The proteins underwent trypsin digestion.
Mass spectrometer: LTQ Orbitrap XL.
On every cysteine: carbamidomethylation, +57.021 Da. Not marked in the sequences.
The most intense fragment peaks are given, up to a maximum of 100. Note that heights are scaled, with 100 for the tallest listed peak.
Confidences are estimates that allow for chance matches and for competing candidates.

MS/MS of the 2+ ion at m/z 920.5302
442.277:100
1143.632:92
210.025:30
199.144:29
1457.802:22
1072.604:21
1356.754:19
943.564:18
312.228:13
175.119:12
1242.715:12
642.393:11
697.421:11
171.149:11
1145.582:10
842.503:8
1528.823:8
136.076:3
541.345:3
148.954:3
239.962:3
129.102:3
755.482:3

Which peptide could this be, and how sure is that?
VVLATNVAETSLTVPGIR
Match probability: 0.99
Close rivals: nothing close

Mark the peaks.
175.12 y1 | 442.28 y4 | 541.35 y5 | 642.39 y6 | 755.48 y7 | 842.50 y8 | 943.56 y9 | 1072.60 y10 | 1143.63 y11 | 1242.72 y12 | 1356.75 y13 | 1457.80 y14 | 1528.82 y15 | 199.14 b2 | 312.23 b3 | 697.42 b7 | 171.15 a2